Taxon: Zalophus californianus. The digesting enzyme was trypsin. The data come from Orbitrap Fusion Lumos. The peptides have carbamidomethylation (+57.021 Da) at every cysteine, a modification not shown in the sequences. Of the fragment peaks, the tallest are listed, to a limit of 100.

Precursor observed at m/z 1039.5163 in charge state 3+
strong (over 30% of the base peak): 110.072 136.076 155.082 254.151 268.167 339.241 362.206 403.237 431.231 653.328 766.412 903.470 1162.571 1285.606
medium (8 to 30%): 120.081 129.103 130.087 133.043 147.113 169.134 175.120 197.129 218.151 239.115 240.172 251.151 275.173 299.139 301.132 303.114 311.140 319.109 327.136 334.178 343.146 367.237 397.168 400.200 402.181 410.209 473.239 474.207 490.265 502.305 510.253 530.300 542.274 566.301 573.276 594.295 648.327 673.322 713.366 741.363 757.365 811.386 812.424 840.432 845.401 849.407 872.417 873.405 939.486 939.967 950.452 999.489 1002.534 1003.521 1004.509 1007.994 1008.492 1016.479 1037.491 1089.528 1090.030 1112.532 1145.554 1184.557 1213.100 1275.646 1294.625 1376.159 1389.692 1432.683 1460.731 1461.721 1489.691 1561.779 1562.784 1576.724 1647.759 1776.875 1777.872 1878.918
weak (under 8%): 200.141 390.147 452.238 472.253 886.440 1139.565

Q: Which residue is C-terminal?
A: Lysine (K).

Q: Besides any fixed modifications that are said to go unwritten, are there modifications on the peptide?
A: The answer is no.

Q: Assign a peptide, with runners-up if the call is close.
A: {"VPGLYYFVYHTSQTANLCVHLYQSGAK": 0.99}

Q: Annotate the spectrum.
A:
immonium H: 110.072
immonium F: 120.081
y1-H2O+: 129.103
y1-NH3+: 130.087
immonium C(cam): 133.043
immonium Y: 136.076
y1+: 147.113
int PG: 155.082
a2+: 169.134
b2+: 197.129
y2-H2O+: 200.141
y2+: 218.151
int HT: 239.115
int HL: 251.151
b3+: 254.151
int PGL: 268.167
y3+: 275.173
int YY-CO: 299.139
int YH: 301.132
int YF: 311.140
int YY: 327.136
int GLY: 334.178
a4+: 339.241
y4+: 362.206
b4+: 367.237
int CVH: 397.168
int VYH: 400.200
int YHT: 402.181
int YFV: 410.209
int PGLY: 431.231
y8++: 452.238
y5-H2O+: 472.253
y5-NH3+: 473.239
int YYF: 474.207
y5+: 490.265
a5+: 502.305
int LCVH: 510.253
b5+: 530.300
int HLYQ: 542.274
y10-NH3++: 573.276
int PGLYY: 594.295
y6+: 653.328
int PGLYYF: 741.363
y7+: 766.412
b7+: 840.432
y8-NH3+: 886.440
y8+: 903.470
y18-NH3++: 999.489
y9+: 1002.534
y18++: 1007.994
y18++ isotope: 1008.492
y19++: 1089.528
y19++ isotope: 1090.030
y10-NH3+: 1145.554
y10+: 1162.571
y11+: 1275.646
y22-NH3++: 1285.606
y12+: 1389.692
y13+: 1460.731
y14+: 1561.779
y14+ isotope: 1562.784
y16+: 1776.875
y16+ isotope: 1777.872

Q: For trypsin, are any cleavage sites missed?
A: None were missed.

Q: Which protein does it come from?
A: Complement C1q subcomponent subunit C (C1QC, A0A6P9FJZ0), residues 162 to 188.